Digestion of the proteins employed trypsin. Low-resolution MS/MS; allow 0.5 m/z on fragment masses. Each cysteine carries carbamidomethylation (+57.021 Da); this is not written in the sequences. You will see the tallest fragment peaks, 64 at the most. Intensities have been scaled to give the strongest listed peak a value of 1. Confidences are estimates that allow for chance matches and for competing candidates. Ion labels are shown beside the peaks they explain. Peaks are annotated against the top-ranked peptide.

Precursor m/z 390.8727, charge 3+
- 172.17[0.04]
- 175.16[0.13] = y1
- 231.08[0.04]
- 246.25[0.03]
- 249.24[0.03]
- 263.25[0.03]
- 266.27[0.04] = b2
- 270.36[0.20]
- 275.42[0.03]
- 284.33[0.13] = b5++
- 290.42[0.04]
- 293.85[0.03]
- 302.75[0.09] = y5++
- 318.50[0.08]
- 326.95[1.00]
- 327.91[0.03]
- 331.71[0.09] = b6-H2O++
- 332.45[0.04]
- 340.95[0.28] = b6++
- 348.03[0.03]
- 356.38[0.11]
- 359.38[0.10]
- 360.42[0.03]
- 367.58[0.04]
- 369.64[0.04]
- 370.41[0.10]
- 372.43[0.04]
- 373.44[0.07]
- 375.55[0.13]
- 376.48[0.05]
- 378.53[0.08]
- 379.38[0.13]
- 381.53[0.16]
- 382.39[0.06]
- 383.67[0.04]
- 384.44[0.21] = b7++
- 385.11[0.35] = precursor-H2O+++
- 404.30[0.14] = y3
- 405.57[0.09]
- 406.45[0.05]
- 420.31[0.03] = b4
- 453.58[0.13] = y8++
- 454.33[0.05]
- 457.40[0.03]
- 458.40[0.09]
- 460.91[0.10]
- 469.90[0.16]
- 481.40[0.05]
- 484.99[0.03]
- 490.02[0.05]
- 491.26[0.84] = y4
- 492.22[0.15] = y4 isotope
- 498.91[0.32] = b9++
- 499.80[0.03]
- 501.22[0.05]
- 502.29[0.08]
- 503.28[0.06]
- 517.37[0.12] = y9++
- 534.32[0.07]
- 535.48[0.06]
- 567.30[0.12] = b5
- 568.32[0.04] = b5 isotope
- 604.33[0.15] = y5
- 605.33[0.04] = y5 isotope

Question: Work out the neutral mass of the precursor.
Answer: 1169.596 Da, which is the difference m/z − 1.00728 multiplied by 3.

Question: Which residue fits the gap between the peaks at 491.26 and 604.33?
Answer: For a gap of 113.07, the match is leucine or isoleucine (L/I), with residue mass 113.08.

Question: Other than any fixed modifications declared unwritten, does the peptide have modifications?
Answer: Nope.

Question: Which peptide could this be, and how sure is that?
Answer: HKPGFLSNDR [0.99]